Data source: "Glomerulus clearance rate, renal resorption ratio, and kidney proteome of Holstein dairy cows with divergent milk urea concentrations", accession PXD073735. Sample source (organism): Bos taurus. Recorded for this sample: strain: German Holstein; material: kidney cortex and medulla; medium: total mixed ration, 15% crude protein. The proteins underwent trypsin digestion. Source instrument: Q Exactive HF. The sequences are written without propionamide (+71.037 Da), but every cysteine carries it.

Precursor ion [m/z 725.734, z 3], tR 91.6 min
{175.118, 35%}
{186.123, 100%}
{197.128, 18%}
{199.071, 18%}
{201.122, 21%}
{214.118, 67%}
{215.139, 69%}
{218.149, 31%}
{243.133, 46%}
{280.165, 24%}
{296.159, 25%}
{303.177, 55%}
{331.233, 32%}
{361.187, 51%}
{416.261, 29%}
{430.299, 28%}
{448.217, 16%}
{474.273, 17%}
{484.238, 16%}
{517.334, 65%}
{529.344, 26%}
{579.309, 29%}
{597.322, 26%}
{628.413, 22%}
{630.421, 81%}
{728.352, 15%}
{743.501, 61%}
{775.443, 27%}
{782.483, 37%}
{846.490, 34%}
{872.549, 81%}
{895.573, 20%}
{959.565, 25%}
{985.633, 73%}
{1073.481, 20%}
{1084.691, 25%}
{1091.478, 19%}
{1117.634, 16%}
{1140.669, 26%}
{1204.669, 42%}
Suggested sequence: EIASTLMESEVLEILSVLAK - 99%
Modified residues: none | Formula: C96H167N21O33S | Calculated mass: 2174.1756 Da | Explained intensity: 50% | Bond coverage: 10 of 19 | Protein's organism: Bos taurus
Assigned peaks: 872.549 (y8), 630.421 (y6), 985.633 (y9), 215.139 (a2), 517.334 (y5), 743.501 (y7), 243.133 (b2), 331.233 (y3), 218.149 (y2), 430.299 (y4), 597.322 (b6-H2O), 296.159 (b3-H2O), 1084.691 (y10), 201.122 (y2-NH3), 1073.481 (b10-H2O), 1091.478 (b10), 484.238 (b5-H2O), 728.352 (b7-H2O)
Probable second peptide in the scan: NVFISPLSISSALAM[+15.9949]VLLGAR/3 at m/z 725.74, with 175.118 (y1), 214.118 (b2), 303.177 (y3), 361.187 (b3), 416.261 (y4), 474.273 (b4), 529.344 (y5), 628.413 (y6), 775.443 (y7), 846.490 (y8), 959.565 (y9), 1117.634 (y11), 1204.669 (y12)